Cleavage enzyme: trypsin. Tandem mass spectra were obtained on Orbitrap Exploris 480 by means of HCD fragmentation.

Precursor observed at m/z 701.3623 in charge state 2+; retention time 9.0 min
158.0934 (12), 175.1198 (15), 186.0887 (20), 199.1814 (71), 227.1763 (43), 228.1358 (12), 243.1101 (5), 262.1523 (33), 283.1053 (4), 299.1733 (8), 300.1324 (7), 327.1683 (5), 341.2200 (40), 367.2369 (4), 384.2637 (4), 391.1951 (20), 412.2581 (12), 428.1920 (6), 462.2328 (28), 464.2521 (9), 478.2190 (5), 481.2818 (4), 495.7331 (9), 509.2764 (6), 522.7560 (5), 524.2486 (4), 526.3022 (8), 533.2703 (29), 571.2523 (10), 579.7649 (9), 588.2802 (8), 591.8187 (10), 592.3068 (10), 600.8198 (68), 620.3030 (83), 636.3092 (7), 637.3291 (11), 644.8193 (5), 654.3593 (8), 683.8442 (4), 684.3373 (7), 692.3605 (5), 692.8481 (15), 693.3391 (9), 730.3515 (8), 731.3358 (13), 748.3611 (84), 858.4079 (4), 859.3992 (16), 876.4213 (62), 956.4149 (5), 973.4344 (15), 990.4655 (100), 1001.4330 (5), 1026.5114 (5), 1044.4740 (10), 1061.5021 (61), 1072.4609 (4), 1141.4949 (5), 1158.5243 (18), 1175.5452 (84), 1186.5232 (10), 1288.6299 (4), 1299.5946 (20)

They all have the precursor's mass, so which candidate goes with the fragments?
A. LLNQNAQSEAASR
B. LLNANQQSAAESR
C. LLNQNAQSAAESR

Select B (LLNANQQSAAESR).

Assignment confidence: very strong
Peak annotations: y1-NH3 at 158.0934, y1 at 175.1198, internal NA at 186.0887, a2 at 199.1814, b2 at 227.1763, internal LN at 228.1358, internal NQ at 243.1101, y2 at 262.1523, internal LNA at 299.1733, internal NAN at 300.1324, b3 at 341.2200, a4 at 384.2637, y3 at 391.1951, b4 at 412.2581, internal NANQ at 428.1920, y4 at 462.2328, y9²⁺ at 495.7331, b5-NH3 at 509.2764, b5 at 526.3022, y5 at 533.2703, y11-NH3²⁺ at 579.7649, y11²⁺ at 588.2802, y6 at 620.3030, y12-NH3²⁺ at 636.3092, b6-NH3 at 637.3291, y12²⁺ at 644.8193, b6 at 654.3593, precursor-H2O²⁺ at 692.3605, precursor-NH3²⁺ at 692.8481, y7-H2O at 730.3515, y7-NH3 at 731.3358, y7 at 748.3611, y8-H2O at 858.4079, y8-NH3 at 859.3992, y8 at 876.4213, y9-NH3 at 973.4344, y9 at 990.4655, y10-NH3 at 1044.4740, y10 at 1061.5021, y11-NH3 at 1158.5243, y11 at 1175.5452, y12 at 1288.6299